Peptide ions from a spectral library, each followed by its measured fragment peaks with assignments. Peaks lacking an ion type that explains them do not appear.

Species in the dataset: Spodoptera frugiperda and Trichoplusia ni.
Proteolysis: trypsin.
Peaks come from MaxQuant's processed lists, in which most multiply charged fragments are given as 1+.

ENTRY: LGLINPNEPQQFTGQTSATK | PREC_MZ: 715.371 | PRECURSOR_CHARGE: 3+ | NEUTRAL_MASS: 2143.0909
m/z	RA %	Annotation
120.081	24	imm. F
129.102	12	y1-H2O
147.113	7	y1
212.104	28	NP internal
226.118	31	PQ internal
228.135	13	IN internal
284.198	33	b3
341.147	33	PNE internal
354.178	13	PQQ internal
398.241	10	GLIN internal
507.279	8	y5
511.328	22	b5
566.256	14	PNEPQ internal
674.352	9	y7-H2O
692.355	48	y7
793.406	100	y8
851.464	22	b8
940.477	72	y9
1068.535	38	y10
1293.645	20	y12
END
Probability correct: 99%

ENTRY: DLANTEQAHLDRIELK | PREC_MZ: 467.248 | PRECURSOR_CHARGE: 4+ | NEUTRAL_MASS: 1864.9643
m/z	RA %	Annotation
129.102	13	y1-H2O
147.112	7	y1
158.093	3	AN-CO internal
186.087	6	AN internal
201.124	100	a2
229.119	17	b2
260.198	11	y2
547.823	11	y9++
603.346	13	y10-NH3++
611.846	5	y10++
783.918	10	y13++
886.545	5	y7
1023.604	4	y8
1351.740	22	y11
1452.783	41	y12
END
Probability correct: 99%